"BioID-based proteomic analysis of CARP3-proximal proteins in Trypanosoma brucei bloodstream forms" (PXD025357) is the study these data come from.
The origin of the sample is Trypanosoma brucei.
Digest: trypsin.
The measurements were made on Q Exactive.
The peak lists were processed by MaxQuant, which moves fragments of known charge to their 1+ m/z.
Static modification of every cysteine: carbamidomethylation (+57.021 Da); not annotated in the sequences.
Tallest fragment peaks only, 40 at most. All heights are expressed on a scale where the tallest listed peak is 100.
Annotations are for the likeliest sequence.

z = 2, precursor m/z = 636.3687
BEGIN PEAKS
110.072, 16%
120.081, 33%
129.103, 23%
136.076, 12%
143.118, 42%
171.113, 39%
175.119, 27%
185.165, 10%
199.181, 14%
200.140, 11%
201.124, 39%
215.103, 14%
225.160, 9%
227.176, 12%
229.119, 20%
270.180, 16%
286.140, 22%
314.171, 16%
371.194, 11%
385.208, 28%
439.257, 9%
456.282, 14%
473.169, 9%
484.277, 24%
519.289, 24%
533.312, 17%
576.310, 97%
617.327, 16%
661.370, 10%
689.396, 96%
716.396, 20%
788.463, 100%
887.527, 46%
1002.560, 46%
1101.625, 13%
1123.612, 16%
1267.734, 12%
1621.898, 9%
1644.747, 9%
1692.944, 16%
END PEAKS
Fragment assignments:
175.119 y1+
519.289 y5+
576.310 y6+
689.396 y7+
788.463 y8+
887.527 y9+
1002.560 y10+
1101.625 y11+
171.113 b2+
270.180 b3+
385.208 b4+
484.277 b5+
143.118 a2+
456.282 a5+
201.124 int SL
215.103 int VD
314.171 int VDV
Proposed peptide: GIVDVVIGGSSLR
Probability correct: 0.99
Modifications: none; Formula: C55H98N16O18; Calculated monoisotopic mass: 1270.7245 Da; Precursor mass error: -1.3 ppm; Share of listed intensity explained: 67%; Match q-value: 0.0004; Stretches of unproven order: G1-I2, G9-L12